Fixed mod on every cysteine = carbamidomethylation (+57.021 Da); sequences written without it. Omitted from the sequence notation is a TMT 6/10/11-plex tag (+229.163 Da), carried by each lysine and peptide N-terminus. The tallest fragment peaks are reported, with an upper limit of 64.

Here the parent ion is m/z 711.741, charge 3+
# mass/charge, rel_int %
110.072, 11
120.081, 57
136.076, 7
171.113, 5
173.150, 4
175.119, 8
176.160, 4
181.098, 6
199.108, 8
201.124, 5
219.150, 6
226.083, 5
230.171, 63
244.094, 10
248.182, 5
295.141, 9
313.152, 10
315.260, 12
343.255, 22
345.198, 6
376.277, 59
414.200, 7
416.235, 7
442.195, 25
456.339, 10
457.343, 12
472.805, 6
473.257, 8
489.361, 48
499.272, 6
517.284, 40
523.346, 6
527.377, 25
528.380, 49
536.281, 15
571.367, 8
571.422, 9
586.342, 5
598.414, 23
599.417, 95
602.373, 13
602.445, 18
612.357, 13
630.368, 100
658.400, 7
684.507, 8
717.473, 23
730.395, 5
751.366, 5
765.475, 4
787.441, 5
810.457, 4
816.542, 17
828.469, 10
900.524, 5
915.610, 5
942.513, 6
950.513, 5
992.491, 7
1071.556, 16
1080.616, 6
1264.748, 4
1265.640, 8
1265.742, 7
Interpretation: DATIPTNEFVVDIIK
Assignment confidence: 99%
Next best: none
Formula: C92[13C]8H163N19[15N]2O29 | Share of listed intensity explained: 57% | Bond coverage: 13 of 14 | Organism: Saccharomyces cerevisiae | Stretches of unproven order: P5-T6
Fragment ions: {"120.081": "imm. F", "171.113": "int PT-CO", "181.098": "int PT-H2O", "199.108": "int PT", "226.083": "int NE-H2O", "230.171": "tag ion", "244.094": "int NE", "295.141": "int PTN-H2O", "313.152": "int PTN", "345.198": "b1", "376.277": "y1", "416.235": "b2", "442.195": "int PTNE", "489.361": "y2", "499.272": "b3-H2O", "517.284": "b3", "602.373": "a4", "602.445": "y3", "612.357": "b4-H2O", "630.368": "b4", "717.473": "y4", "810.457": "b6-H2O", "816.542": "y5", "828.469": "b6", "915.610": "y6", "942.513": "b7", "1071.556": "b8"}

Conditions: The specimen is from Saccharomyces cerevisiae. Sample conditions: strain: BY4743 (diploid); material: isolated nuclei. Enzyme: trypsin. The mass spectrometer was Q Exactive.